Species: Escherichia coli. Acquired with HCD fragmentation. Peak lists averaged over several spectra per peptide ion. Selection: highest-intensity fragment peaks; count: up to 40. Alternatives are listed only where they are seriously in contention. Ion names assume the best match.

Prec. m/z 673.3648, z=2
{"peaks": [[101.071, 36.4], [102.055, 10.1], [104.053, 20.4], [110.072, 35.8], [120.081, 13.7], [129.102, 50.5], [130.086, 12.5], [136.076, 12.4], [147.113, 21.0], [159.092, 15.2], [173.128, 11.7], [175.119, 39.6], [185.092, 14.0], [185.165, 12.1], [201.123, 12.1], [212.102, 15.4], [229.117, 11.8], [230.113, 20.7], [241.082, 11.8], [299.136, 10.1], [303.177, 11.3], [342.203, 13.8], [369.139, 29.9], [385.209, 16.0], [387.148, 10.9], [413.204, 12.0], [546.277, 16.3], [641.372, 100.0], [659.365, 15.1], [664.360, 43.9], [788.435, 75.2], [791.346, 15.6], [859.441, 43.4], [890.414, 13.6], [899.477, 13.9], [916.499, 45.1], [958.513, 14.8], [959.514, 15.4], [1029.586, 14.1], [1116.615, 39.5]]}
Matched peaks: {"175.119": "y1 +R", "303.177": "y2 +Q", "641.372": "y5 +PQI", "788.435": "y6 +F", "916.499": "y7 +Q", "1029.586": "y8 +L", "1116.615": "y9 +S", "230.113": "b2 +QT", "899.477": "y7-NH3", "212.102": "b2-H2O", "299.136": "b3-H2O", "413.204": "b4-NH3", "101.071": "a1", "664.360": "precursor-H2O^2", "173.128": "internal SL-CO", "201.123": "internal SL", "120.081": "immonium F"}
Peptide: QTSLQFPQIQR, 99%
PTMs: none
Elemental formula: C59H96N18O18
Monoisotopic mass: 1344.7150 Da
From protein: Fumarate reductase flavoprotein subunit (frdA, P00363)
Location: 142-152
Taxon: Escherichia coli